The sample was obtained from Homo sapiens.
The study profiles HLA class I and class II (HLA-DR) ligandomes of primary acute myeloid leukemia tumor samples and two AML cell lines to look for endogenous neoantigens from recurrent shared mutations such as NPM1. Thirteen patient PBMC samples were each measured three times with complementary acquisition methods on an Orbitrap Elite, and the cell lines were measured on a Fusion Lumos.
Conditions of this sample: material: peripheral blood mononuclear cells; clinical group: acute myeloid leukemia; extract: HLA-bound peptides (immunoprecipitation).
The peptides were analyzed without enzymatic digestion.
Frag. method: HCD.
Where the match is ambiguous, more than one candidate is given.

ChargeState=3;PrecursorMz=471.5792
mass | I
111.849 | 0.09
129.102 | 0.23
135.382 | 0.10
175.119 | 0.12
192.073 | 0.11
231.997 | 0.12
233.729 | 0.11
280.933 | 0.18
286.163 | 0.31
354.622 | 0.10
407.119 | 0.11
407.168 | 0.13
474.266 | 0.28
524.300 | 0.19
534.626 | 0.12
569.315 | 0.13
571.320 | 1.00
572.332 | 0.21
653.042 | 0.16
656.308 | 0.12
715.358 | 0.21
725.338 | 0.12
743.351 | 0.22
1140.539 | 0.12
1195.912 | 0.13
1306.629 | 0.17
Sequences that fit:
* KQGGGGGGGSVPGIER: 0.90
Matched intensity: 40%
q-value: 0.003
Source protein: Heterogeneous nuclear ribonucleoprotein M (HNRNPM, P52272)
Protein positions: 388-403
Organism: Homo sapiens
Marked peaks:
mz,ion
175.119,y1
286.163,y5++
474.266,y4
571.320,y5
656.308,b9
725.338,b10-H2O